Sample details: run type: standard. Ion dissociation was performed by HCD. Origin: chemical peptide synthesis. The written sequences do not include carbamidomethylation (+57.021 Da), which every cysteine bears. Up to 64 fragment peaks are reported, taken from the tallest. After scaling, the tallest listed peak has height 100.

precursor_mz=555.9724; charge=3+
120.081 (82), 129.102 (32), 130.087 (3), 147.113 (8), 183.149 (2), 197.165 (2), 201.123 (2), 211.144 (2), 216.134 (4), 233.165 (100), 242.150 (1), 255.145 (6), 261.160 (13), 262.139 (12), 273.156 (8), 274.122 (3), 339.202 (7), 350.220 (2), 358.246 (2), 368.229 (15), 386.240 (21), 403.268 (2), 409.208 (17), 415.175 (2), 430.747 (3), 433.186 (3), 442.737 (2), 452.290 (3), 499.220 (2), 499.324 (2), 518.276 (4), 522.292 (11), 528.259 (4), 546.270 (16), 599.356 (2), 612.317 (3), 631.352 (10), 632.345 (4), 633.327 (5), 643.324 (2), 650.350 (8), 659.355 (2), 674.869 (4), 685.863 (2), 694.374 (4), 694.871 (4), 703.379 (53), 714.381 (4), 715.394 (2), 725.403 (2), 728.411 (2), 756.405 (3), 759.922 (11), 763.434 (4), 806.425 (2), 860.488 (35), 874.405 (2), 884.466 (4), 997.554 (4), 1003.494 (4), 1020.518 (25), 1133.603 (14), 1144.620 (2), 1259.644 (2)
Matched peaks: 233.165 = a2; 120.081 = F immonium; 703.379 = y12++; 860.488 = y7; 129.102 = y1-H2O; 1020.518 = y8; 386.240 = internal-IGSK; 409.208 = y3; 1133.603 = y9; 261.160 = b2; 262.139 = y2; 759.922 = y13++; 522.292 = y4; 631.352 = y10++; 273.156 = internal-GSK; 650.350 = y5; 147.113 = y1; 339.202 = internal-PLQ; 255.145 = internal-GSK-H2O; 633.327 = y5-NH3; 694.871 = y12-NH3++; 632.345 = y5-H2O; 216.134 = internal-SK; 694.374 = b12-NH3++; 674.869 = y11++; 763.434 = y6; 714.381 = internal-PLQIFD; 1003.494 = y8-NH3; 130.087 = y1-NH3; 452.290 = internal-PLQI; 274.122 = internal-LC; 430.747 = y7++; 806.425 = b7; 183.149 = internal-PL-CO; 599.356 = internal-PLQIF; 211.144 = internal-PL; 1144.620 = b10; 242.150 = internal-LQ
Interpretation: FIGSKLCPLQIFDK (0.99)
Monoisotopic mass: 1664.8960 Da
Backbone bonds with an ion: 13 of 13
Observed mass: 1664.895 Da
Order taken from the database: none